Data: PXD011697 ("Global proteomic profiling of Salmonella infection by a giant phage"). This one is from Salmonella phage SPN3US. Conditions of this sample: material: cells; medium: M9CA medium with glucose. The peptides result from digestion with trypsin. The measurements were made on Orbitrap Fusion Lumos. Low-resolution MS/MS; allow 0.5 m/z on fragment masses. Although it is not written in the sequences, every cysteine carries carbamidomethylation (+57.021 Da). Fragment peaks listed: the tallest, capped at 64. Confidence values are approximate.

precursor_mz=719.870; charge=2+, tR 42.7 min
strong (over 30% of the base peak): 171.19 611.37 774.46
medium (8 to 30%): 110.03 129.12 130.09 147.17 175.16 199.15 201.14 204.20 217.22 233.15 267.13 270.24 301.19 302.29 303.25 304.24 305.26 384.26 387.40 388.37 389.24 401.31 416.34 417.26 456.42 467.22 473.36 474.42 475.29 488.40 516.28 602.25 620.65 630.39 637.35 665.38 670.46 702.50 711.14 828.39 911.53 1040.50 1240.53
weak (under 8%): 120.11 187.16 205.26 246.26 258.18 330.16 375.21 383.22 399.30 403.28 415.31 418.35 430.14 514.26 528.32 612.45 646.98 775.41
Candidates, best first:
  VVAEEHYPLPER [very high]
Elemental formula: C65H99N17O20
Calculated monoisotopic mass: 1437.7252 Da
Cleavages seen: 11 of 11
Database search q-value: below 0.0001
Observed mass: 1437.725 Da
Annotated peaks: 110.03 [immonium H], 171.19 [a2], 175.16 [y1], 199.15 [b2], 270.24 [b3], 304.24 [y2], 383.22 [y3-H2O], 384.26 [y3-NH3], 399.30 [b4], 401.31 [y3], 456.42 [y7 2+], 514.26 [y4], 528.32 [b5], 611.37 [y5], 612.45 [y5 M+1], 637.35 [a6], 665.38 [b6], 670.46 [y11 2+], 711.14 [precursor-H2O 2+], 774.46 [y6], 775.41 [y6 M+1], 828.39 [b7], 911.53 [y7], 1040.50 [y8], 1240.53 [y10]